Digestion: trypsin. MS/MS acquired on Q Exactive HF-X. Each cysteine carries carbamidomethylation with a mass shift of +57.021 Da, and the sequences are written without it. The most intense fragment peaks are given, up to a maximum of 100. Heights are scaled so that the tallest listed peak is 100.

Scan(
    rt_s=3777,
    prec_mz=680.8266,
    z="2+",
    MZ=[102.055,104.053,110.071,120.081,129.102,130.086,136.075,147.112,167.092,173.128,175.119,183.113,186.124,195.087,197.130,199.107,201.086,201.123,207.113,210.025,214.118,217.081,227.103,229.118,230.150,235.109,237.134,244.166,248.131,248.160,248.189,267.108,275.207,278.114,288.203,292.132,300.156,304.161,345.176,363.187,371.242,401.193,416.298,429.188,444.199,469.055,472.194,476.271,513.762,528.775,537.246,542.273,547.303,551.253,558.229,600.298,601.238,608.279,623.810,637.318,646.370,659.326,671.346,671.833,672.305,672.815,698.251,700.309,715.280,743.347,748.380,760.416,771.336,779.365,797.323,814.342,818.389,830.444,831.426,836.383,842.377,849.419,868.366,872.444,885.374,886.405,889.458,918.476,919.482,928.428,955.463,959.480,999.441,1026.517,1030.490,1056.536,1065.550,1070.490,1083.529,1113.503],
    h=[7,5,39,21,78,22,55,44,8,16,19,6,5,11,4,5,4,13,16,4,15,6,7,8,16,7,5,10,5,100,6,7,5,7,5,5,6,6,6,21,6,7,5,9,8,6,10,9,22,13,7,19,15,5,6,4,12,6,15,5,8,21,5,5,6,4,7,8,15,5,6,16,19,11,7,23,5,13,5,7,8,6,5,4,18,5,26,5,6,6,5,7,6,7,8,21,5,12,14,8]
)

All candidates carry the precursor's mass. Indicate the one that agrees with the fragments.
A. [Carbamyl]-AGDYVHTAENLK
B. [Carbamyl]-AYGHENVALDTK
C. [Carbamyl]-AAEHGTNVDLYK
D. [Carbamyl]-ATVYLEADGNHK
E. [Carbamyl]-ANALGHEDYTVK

B. Counting the matched b and y ions gives 2 for A, 20 for B, 2 for C, 2 for D and 2 for E.

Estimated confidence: very likely, 85%
Matched peaks:
immonium E 102.055
immonium H 110.071
y1-H2O 129.102
y1-NH3 130.086
immonium Y 136.075
y1 147.112
int GH-CO 167.092
int NV-CO 186.124
int GH 195.087
int LD-CO 201.123
int NV 214.118
int DT 217.081
int LD 229.118
y2-H2O 230.150
y2 248.160
int HE 267.108
b2 278.114
int ALD 300.156
y3-H2O 345.176
y3 363.187
a4 444.199
b4 472.194
y4 476.271
y9++ 513.762
y10++ 542.273
y5 547.303
b5 601.238
y11++ 623.810
y6 646.370
parent-H2O++ 671.833
parent-NH3++ 672.305
b6-NH3 698.251
b6 715.280
y7 760.416
b7-NH3 797.323
b7 814.342
b8-NH3 868.366
y8-NH3 872.444
b8 885.374
y8 889.458
y9 1026.517
y10-H2O 1065.550
y10 1083.529
b10 1113.503